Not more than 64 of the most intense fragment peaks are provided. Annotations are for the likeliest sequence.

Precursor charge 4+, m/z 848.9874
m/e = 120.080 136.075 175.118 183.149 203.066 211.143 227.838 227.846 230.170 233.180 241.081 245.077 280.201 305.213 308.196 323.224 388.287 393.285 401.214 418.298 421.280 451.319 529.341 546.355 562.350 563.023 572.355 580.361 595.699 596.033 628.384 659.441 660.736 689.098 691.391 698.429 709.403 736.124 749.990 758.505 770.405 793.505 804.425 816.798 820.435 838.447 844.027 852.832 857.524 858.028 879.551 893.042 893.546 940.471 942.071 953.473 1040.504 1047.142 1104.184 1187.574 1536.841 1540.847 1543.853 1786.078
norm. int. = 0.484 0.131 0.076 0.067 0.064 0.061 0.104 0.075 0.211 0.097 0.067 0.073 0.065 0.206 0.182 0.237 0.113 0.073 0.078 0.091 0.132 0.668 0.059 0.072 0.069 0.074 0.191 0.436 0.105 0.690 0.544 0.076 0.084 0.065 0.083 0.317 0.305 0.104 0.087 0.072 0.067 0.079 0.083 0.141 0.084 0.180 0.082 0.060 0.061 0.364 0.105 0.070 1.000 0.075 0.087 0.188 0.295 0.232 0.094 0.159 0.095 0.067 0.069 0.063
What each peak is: 120.080 F immonium, 183.149 int PL-CO, 203.066 int SD, 211.143 int PL, 245.077 int DE, 305.213 whole tag, 308.196 int PPL, 421.280 int PPLL, 451.319 y1, 529.341 b6³⁺, 562.350 y2-H2O, 572.355 b7³⁺, 580.361 y2, 596.033 b8³⁺, 628.384 b9³⁺, 660.736 b10³⁺, 691.391 y3-H2O, 698.429 b11³⁺, 709.403 y3, 736.124 b12³⁺, 749.990 b5²⁺, 793.505 b6²⁺, 804.425 y11²⁺, 820.435 y4-H2O, 838.447 y4, 858.028 b7²⁺, 893.546 b8²⁺, 942.071 b9²⁺, 953.473 y5, 1040.504 y6, 1047.142 b11²⁺, 1187.574 y7, 1786.078 b8
Sequence: (tmtpro)-K(tmtpro)K(tmtpro)ETVSEAPPLLFSDEEEK(tmtpro), 0.99
Elemental formula: C128[13C]28H254N26[15N]8O47
Calculated mass: 3391.9233 Da
Intensity explained: 73%
Cleavages seen: 14 of 18
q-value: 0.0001
Measured neutral mass: 3391.920 Da
Residues the ladder does not order: K1-V5

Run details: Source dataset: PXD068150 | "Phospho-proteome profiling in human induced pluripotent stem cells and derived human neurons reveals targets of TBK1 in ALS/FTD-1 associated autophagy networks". Taxonomy: Homo sapiens. Experimental condition: method: TMTpro 18-plex, Orbitrap HCD MS2. The digest was prepared with trypsin. Fragmentation mode: HCD.